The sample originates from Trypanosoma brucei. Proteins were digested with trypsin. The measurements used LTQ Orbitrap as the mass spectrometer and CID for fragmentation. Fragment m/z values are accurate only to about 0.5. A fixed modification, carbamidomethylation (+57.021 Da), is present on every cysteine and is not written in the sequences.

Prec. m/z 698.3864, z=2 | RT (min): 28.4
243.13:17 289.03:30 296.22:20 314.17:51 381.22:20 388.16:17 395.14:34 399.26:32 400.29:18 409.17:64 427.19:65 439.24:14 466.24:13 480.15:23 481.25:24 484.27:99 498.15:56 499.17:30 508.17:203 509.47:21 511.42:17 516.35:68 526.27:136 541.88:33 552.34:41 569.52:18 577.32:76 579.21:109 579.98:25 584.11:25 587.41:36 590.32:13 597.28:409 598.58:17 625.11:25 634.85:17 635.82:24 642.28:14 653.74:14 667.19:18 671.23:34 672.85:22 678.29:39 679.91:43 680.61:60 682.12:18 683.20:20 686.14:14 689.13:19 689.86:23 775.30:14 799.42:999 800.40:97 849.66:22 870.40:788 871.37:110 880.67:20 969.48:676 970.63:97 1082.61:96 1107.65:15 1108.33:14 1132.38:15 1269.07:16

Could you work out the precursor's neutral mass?
By the relation M = (m/z − 1.00728) × 2, M is 1394.758 Da.

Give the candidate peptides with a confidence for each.
ELAIVAPDAGAVNR
ID confidence: almost certain

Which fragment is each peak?
289.03  y2
388.16  y3
516.35  y5
587.41  y6
799.42  y8
870.40  y9
969.48  y10
1082.61  y11
541.88  y11^2
577.32  y12^2
314.17  b3
427.19  b4
526.27  b5
597.28  b6
296.22  b3-18
409.17  b4-18
508.17  b5-18
579.21  b6-18
399.26  a4
800.40  y8 isotope
871.37  y9 isotope
970.63  y10 isotope

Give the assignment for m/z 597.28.
m/z 597.28, ion b6, the first 6 residues (ELAIVA), charge 1+.

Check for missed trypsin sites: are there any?
None were missed.

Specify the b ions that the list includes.
b3, b4, b5 and b6.

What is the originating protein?
ribose-phosphate diphosphokinase (Tb10.6k15.0970, Q38A32), residues 185 to 198.